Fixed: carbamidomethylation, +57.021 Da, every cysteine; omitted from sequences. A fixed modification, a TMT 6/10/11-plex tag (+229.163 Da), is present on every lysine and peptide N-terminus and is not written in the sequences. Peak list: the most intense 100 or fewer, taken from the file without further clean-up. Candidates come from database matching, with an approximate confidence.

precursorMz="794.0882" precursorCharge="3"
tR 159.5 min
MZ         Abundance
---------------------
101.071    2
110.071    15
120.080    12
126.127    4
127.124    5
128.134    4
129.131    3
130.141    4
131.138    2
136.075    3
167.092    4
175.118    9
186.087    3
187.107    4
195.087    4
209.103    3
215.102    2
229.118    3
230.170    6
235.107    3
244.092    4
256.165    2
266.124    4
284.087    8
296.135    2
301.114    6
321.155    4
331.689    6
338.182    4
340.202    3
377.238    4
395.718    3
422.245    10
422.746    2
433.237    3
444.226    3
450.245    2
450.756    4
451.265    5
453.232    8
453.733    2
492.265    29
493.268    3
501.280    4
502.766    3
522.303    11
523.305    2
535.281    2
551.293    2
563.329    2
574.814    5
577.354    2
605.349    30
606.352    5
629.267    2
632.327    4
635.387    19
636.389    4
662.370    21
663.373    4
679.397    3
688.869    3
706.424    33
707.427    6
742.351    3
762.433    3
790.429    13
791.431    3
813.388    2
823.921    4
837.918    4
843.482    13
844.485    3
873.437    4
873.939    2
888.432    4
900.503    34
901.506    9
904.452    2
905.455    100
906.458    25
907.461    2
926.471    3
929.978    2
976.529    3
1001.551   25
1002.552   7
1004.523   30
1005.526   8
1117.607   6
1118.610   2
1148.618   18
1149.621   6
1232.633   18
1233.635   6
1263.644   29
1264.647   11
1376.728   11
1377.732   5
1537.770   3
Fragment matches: 175.118 y1 +R, 338.182 y2 +Y, 451.265 y3 +L, 522.303 y4 +A, 635.387 y5 +L, 706.424 y6 +A, 843.482 y7 +H, 422.245 y7 2+, 900.503 y8 +G, 450.756 y8 2+, 1001.551 y9 +T, 501.280 y9 2+, 1148.618 y10 +F, 574.814 y10 2+, 1263.644 y11 +D, 632.327 y11 2+, 1376.728 y12 +I, 688.869 y12 2+, 377.238 b1 +F, 492.265 b2 +D, 605.349 b3 +L, 662.370 b4 +G, 790.429 b5 +Q, 905.455 b6 +D, 1004.523 b7 +V, 1117.607 b8 +I, 1232.633 b9 +D, 1537.770 b12 +FTG, 837.918 b13 2+ +H, 873.437 b14 2+ +A, 929.978 b15 2+ +L, 321.155 y2-NH3, 888.432 b6-NH3, 577.354 a3, 762.433 a5, 976.529 a7, 167.092 GH-CO internal, 186.087 GQ internal, 187.107 DV-CO internal, 195.087 GH internal, 209.103 HA internal, 215.102 DV internal, 229.118 DL internal, 244.092 QD internal, 256.165 ALA internal, 266.124 GHA internal, 296.135 TGH internal, 301.114 GQD internal, 101.071 Q immonium, 110.071 H immonium, 120.080 F immonium, 136.075 Y immonium, 230.170 cleaved tag, 126.127 tag reporter, 127.124 tag reporter, 128.134 tag reporter, 129.131 tag reporter, 130.141 tag reporter, 131.138 tag reporter, 422.746 y7 2+ isotope, 493.268 b2 isotope, 523.305 y4 isotope, 606.352 b3 isotope, 636.389 y5 isotope, 663.373 b4 isotope, 707.427 y6 isotope, 791.431 b5 isotope, 844.485 y7 isotope, 873.939 b14 2+ isotope, 901.506 y8 isotope, 906.458 b6 isotope, 907.461 b6 2nd isotope, 1002.552 y9 isotope, 1005.526 b7 isotope, 1118.610 b8 isotope, 1149.621 y10 isotope, 1233.635 b9 isotope, 1264.647 y11 isotope, 1377.732 y12 isotope
Assignment: FDLGQDVIDFTGHALALYR (0.99)
Elemental formula: C107[13C]4H167N26[15N]O31
Cleavages seen: 18 of 18
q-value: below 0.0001
Species: Felis catus
Measured neutral mass: 2379.243 Da

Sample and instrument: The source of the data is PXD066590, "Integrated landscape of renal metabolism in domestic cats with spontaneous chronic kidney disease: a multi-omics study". Organism of origin: Felis catus. Sample conditions: material: kidney cortex. Digestion of the proteins employed trypsin. MS instrument: Orbitrap Fusion Lumos.